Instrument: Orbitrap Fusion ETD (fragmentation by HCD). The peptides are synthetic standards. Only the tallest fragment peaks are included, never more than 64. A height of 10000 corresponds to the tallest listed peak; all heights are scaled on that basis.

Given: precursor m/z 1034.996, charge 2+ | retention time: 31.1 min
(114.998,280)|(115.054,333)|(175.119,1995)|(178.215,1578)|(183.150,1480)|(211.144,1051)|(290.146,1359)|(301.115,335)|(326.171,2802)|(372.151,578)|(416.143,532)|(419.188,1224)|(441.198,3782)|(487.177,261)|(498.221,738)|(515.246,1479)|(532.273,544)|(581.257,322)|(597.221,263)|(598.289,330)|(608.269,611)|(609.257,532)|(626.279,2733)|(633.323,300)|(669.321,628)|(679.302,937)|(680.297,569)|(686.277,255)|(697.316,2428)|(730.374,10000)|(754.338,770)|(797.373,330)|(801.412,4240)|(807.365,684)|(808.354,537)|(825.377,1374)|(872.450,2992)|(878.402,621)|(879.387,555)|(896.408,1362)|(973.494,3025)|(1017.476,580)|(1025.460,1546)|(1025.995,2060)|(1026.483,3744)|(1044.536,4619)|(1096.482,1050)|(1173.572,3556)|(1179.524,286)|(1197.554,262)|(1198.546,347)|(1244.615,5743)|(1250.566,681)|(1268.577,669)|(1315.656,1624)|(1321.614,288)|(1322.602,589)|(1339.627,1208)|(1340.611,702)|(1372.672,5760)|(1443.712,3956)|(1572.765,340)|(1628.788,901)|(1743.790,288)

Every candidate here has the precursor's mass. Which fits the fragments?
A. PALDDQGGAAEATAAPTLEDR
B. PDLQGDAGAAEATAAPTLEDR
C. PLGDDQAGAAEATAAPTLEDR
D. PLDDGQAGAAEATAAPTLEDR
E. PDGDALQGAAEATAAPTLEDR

Answer: D

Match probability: 0.99
Matched peaks: 175.12 y(1), 183.15 a(2), 211.14 b(2), 290.15 y(2), 301.12 int(DGQ), 326.17 b(3), 372.15 int(DGQA), 416.14 int(DDGQ), 419.19 y(3), 441.20 b(4), 498.22 b(5), 515.25 y(4)-NH3, 532.27 y(4), 598.29 a(6), 608.27 b(6)-H2O, 609.26 b(6)-NH3, 626.28 b(6), 633.32 y(5), 669.32 a(7), 679.30 b(7)-H2O, 680.30 b(7)-NH3, 697.32 b(7), 730.37 y(6), 754.34 b(8), 797.37 a(9), 801.41 y(7), 807.37 b(9)-H2O, 808.35 b(9)-NH3, 825.38 b(9), 872.45 y(8), 878.40 b(10)-H2O, 879.39 b(10)-NH3, 896.41 b(10), 973.49 y(9), 1025.46 b(11), 1026.00 parent-H2O(2+), 1026.48 parent-NH3(2+), 1044.54 y(10), 1096.48 b(12), 1173.57 y(11), 1179.52 b(13)-H2O, 1197.55 b(13), 1198.55 b(13)+i, 1244.62 y(12), 1250.57 b(14)-H2O, 1268.58 b(14), 1315.66 y(13), 1321.61 b(15)-H2O, 1322.60 b(15)-NH3, 1339.63 b(15), 1340.61 b(15)+i, 1372.67 y(14), 1443.71 y(15), 1628.79 y(17)